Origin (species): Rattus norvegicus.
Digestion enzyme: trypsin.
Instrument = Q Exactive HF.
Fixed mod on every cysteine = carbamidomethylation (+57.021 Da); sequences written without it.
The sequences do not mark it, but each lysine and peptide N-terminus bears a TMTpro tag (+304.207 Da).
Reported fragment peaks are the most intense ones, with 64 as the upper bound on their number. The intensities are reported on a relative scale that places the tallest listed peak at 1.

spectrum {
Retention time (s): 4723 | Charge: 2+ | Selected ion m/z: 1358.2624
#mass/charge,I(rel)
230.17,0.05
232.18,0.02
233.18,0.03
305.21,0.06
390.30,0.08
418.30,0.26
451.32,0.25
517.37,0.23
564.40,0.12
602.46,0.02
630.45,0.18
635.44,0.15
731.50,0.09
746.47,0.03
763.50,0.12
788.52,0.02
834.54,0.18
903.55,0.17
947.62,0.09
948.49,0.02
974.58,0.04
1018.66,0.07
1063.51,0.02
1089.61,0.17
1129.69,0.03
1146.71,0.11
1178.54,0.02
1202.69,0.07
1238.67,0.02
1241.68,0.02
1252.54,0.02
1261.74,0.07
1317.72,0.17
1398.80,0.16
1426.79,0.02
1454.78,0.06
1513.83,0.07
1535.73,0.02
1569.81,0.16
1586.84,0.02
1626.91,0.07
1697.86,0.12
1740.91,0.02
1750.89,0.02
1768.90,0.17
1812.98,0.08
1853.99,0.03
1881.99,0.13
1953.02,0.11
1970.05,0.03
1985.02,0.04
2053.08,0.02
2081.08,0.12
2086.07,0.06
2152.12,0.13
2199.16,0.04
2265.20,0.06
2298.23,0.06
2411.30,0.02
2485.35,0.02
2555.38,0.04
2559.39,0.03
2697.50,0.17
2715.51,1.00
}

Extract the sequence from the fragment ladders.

The precursor's neutral mass is 2714.510 Da, given m/z 1358.2624 and charge 2+.

We read the y series from the C-terminus, starting from water plus a proton (19.018):
y1 451.32: +432.30 = K(+304.21)
y2 564.40: +113.08 = L/I
y3 635.44: +71.04 = A
y4 763.50: +128.06 = Q
y5 834.54: +71.04 = A
y6 947.62: +113.08 = L/I
y7 1018.66: +71.04 = A
y8 1146.71: +128.05 = Q
y9 1261.74: +115.03 = D
y10 1398.80: +137.06 = H
y11 1513.83: +115.03 = D
y12 1626.91: +113.08 = L/I
y? 1812.98: +186.07 = a gap that may be W, or A + D, or E + G (this step gives no order)
y? 1985.02: +172.04 = a gap that may be D + G (this step gives no order)
y? 2086.07: +101.05 = T
y? 2199.16: +113.09 = L/I
y? 2298.23: +99.07 = V
Delta mass, final y ion to intact peptide (MH+): 417.29 = L/I with the terminal +304.21

b ions in order from the N-terminus, measured from a proton (1.007):
b1 418.30: +417.29 = L/I with the terminal +304.21
b2 517.37: +99.07 = V
b3 630.45: +113.08 = L/I
b4 731.50: +101.05 = T
b5 788.52: +57.02 = G
b6 903.55: +115.03 = D
b7 974.58: +71.03 = A
b8 1089.61: +115.03 = D
b9 1202.69: +113.08 = L/I
b10 1317.72: +115.03 = D
b11 1454.78: +137.06 = H
b12 1569.81: +115.03 = D
b13 1697.86: +128.05 = Q
b14 1768.90: +71.04 = A
b15 1881.99: +113.09 = L/I
b16 1953.02: +71.03 = A
b17 2081.08: +128.06 = Q
b18 2152.12: +71.04 = A
b19 2265.20: +113.08 = L/I
Subtract the last b ion from the whole peptide (MH+, less water): 432.31 = K(+304.21)

The matching peptide is IVITGDADIDHDQALAQAIK; 2714.510 Da is its calculated mass. The masses do not tell L from I, so that choice is not read from the ladders.

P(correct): 99%
Matched peaks: 2715.51 [p], 418.30 [b1], 451.32 [y1], 517.37 [b2], 630.45 [b3], 834.54 [y5], 1089.61 [b8], 903.55 [b6], 1317.72 [b10], 1768.90 [b14], 1398.80 [y10], 1569.81 [b12], 635.44 [y3], 1881.99 [b15], 2152.12 [b18], 2081.08 [b17], 763.50 [y4], 1697.86 [b13], 564.40 [y2], 1146.71 [y8], 1953.02 [b16], 731.50 [b4], 947.62 [y6], 1812.98 [y14], 390.30 [a1], 1261.74 [y9], 1018.66 [y7], 1626.91 [y12], 1202.69 [b9], 1513.83 [y11], 305.21 [cleaved tag], 2086.07 [y17], 2265.20 [b19], 2298.23 [y19], 1454.78 [b11], 1985.02 [y16], 974.58 [b7], 2199.16 [y18], 1129.69 [y8-NH3], 1853.99 [a15], 746.47 [y4-NH3], 788.52 [b5], 1750.89 [b14-H2O], 2053.08 [a17], 602.46 [a3], 1426.79 [a11], 1740.91 [a14]